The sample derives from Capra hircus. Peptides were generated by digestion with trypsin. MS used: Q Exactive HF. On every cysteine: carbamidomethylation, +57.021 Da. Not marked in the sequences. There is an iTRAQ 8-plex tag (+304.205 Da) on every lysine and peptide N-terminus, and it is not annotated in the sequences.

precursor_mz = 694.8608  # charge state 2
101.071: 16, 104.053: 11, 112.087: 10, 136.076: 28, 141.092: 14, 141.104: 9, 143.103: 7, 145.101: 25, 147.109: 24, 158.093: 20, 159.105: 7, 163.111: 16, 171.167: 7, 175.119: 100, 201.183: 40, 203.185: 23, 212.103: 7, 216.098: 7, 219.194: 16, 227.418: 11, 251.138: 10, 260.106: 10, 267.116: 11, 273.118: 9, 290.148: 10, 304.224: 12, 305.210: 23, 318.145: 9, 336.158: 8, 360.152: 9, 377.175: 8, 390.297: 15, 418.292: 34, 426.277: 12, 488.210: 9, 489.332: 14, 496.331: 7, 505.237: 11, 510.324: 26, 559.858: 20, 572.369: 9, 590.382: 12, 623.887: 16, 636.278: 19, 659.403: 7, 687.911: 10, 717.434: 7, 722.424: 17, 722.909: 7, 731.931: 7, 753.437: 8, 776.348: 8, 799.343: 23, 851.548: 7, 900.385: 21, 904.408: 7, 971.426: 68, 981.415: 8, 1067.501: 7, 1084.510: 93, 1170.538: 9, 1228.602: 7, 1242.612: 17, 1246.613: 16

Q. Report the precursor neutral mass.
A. Neutral mass: 1387.707 Da; formula: (m/z − 1.00728) × 2.

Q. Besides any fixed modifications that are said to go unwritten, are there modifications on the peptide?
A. No modification to report.

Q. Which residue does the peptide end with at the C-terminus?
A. Arginine, symbol R.

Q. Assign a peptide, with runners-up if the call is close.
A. IATYMQSDR [0.99]

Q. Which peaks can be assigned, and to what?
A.
| m/z | ion |
|---|---|
| 175.119 | y1+ |
| 290.148 | y2+ |
| 377.175 | y3+ |
| 505.237 | y4+ |
| 636.278 | y5+ |
| 799.343 | y6+ |
| 900.385 | y7+ |
| 971.426 | y8+ |
| 418.292 | b1+ |
| 489.332 | b2+ |
| 590.382 | b3+ |
| 753.437 | b4+ |
| 158.093 | y1-NH3+ |
| 273.118 | y2-NH3+ |
| 360.152 | y3-NH3+ |
| 488.210 | y4-NH3+ |
| 572.369 | b3-H2O+ |
| 390.297 | a1+ |
| 216.098 | internal QS |
| 260.106 | internal MQ |
| 318.145 | internal ATY-H2O |
| 336.158 | internal ATY |
| 101.071 | immonium Q |
| 104.053 | immonium M |
| 112.087 | immonium R-NH3 |
| 136.076 | immonium Y |

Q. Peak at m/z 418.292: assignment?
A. m/z: 418.292 | Ion: b1+ | Description: the first residue (I), charge 1+

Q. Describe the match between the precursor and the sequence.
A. The calculated m/z is 694.8609, so the error is -0.1 ppm.